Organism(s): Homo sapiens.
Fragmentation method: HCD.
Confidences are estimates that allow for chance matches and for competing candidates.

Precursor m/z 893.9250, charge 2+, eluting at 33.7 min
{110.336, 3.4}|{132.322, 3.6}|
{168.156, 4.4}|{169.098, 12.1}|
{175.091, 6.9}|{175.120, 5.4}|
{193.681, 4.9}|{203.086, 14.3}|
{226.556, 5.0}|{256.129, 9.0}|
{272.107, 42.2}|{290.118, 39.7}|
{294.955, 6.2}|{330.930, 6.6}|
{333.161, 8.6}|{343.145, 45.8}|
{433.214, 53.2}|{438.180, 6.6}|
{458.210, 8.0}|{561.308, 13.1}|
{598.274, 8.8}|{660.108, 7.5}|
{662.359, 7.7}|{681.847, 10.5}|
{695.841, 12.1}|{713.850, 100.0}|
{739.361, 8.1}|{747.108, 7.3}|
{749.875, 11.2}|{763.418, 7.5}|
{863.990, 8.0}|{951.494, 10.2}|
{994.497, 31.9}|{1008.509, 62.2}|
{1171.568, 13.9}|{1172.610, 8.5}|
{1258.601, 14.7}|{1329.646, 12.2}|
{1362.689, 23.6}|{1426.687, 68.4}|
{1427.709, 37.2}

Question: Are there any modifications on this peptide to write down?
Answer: Reportable modification: yes; oxidation on M16.

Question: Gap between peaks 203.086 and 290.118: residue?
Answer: Subtraction gives 87.032, which matches the residue mass of serine (S) (87.032).

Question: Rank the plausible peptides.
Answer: MASAPASYGSTTTKPM[Oxidation]GL (confident)

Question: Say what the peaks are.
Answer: y14++ 713.850 | y14+ 1426.687 | y10+ 1008.509 | y4+ 433.214 | b4-H2O+ 343.145 | b3-H2O+ 272.107 | b3+ 290.118 | y14-CH4SO+ 1362.689 | y12+ 1258.601 | b2+ 203.086 | y11+ 1171.568 | y5+ 561.308 | y13+ 1329.646 | internal AP 169.098 | y9+ 951.494 | internal SAP 256.129 | b7-H2O+ 598.274 | b5+ 458.210 | y6+ 662.359 | a2+ 175.091

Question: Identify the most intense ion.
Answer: At m/z 713.850: y14++, corresponding to the last 14 residues (PASYGSTTTKPMGL), charge 2+.

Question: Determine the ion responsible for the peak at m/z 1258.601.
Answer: The peak at m/z 1258.601 is y12+: the last 12 residues (SYGSTTTKPMGL), charge 1+.

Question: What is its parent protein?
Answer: Sec1 family domain-containing protein 1 (SCFD1, Q8WVM8), residues 502 to 519.

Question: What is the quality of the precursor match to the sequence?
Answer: By calculation the m/z is 893.9211, which means an error of +4.3 ppm.